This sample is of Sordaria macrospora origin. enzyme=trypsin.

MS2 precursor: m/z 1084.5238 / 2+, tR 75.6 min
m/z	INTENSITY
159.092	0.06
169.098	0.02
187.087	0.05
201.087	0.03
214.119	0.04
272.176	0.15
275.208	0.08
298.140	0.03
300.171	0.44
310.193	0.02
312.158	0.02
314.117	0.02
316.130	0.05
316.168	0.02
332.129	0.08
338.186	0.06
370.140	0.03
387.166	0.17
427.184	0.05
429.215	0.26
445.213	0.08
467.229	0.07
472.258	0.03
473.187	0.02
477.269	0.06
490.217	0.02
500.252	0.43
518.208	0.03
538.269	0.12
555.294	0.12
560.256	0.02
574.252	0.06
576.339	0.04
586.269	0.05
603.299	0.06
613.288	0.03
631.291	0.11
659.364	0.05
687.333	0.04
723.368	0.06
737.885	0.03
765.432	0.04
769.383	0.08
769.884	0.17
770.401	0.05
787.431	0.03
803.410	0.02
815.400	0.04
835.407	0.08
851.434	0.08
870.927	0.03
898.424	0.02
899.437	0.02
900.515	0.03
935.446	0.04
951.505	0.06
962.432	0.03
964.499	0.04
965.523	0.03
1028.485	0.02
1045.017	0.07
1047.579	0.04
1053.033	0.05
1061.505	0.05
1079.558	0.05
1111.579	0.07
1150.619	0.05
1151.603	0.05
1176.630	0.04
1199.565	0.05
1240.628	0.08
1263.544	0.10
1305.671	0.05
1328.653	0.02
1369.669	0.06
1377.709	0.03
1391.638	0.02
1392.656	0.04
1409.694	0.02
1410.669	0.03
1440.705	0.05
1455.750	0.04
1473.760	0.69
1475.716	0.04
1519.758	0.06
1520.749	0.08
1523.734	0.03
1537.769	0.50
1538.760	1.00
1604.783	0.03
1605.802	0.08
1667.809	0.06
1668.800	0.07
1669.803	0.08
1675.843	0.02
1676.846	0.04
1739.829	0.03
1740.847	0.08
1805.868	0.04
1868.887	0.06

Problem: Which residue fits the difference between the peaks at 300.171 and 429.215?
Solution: Spacing 129.044 -> glutamate (E), residue mass 129.043.

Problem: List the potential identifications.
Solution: LWEAMPAEEFIQM[Oxidation]VSDKK
Match probability: 0.99

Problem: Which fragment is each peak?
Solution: 275.21 y2; 477.27 y4; 576.34 y5; 723.37 y6; 851.43 y7; 1111.58 y9; 1240.63 y10; 1369.67 y11; 1440.71 y12; 1537.77 y13; 769.38 y13 2+; 1668.80 y14; 1739.83 y15; 1868.89 y16; 300.17 b2; 429.22 b3; 500.25 b4; 631.29 b5; 787.43 y7-CH4SO; 900.52 y8-CH4SO; 1047.58 y9-CH4SO; 1176.63 y10-CH4SO; 1305.67 y11-CH4SO; 1473.76 y13-CH4SO; 1519.76 y13-H2O; 1520.75 y13-NH3; 1675.84 y15-CH4SO; 613.29 b5-H2O; 272.18 a2; 472.26 a4; 603.30 a5; 298.14 internal-PAE; 314.12 internal-EAM-H2O; 332.13 internal-EAM; 387.17 internal-WEA; 427.18 internal-PAEE; 518.21 internal-WEAM; 574.25 internal-PAEEF; 687.33 internal-PAEEFI; 159.09 immonium W; 1669.80 y14 isotope; 1676.85 y15-CH4SO isotope